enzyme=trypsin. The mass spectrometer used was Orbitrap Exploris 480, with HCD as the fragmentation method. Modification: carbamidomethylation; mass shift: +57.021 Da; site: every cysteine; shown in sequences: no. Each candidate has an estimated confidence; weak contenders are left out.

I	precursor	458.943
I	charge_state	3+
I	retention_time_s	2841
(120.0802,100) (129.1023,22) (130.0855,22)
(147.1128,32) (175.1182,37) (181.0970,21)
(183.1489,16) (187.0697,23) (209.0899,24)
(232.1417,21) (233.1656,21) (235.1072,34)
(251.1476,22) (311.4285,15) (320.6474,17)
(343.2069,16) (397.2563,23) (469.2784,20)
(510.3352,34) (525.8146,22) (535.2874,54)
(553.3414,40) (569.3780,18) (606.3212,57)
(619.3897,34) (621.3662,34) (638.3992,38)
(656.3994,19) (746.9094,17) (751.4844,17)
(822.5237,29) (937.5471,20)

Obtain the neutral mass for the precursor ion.
Evaluating 3 × (m/z − 1.00728) gives 1373.807 Da.

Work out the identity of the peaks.
147.1128 = y(1) +K, 397.2563 = y(3) +HL, 510.3352 = y(4) +I, 638.3992 = y(5) +Q, 751.4844 = y(6) +L, 822.5237 = y(7) +A, 937.5471 = y(8) +D, 469.2784 = y(8)(2+), 525.8146 = y(9)(2+) +L, 129.1023 = y(1)-H2O, 130.0855 = y(1)-NH3, 621.3662 = y(5)-NH3, 209.0899 = b(2)-NH3, 535.2874 = b(5)-H2O, 606.3212 = b(6)-H2O, 187.0697 = internal DA

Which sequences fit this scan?
QPVLDALQIHLK
Estimated confidence: 0.99